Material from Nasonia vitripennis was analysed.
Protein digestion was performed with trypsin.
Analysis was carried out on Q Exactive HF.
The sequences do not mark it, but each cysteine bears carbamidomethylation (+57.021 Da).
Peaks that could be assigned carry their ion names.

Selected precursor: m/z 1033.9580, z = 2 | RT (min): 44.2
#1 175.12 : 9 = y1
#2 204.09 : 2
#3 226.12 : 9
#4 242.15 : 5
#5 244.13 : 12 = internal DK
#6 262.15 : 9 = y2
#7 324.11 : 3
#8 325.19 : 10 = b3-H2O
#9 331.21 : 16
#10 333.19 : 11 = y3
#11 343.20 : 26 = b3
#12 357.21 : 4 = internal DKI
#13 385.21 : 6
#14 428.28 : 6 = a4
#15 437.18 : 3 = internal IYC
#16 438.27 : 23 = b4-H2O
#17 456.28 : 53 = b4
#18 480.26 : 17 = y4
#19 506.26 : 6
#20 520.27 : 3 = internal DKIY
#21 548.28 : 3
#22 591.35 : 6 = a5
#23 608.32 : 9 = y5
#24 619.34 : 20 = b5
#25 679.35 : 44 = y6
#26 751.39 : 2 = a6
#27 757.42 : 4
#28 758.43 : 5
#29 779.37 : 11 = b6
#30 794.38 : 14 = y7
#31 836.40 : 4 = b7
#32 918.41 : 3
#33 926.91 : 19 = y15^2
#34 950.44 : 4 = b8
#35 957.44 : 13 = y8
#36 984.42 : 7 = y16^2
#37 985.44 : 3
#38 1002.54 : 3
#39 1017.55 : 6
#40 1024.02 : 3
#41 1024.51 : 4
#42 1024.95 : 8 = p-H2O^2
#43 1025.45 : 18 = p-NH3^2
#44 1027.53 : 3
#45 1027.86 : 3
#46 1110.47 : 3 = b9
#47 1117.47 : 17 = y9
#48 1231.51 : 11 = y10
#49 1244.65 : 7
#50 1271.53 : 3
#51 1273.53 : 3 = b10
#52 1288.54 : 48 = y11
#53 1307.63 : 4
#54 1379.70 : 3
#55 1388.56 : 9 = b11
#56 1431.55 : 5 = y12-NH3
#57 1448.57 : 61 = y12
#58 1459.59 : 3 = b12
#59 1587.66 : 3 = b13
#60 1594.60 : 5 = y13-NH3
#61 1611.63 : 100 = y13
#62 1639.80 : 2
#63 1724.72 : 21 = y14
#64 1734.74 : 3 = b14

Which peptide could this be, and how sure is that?
VDKIYCGNCYDAQFASR
Reliability: confident

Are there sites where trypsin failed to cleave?
No cut occurred after K3, so the count is 1.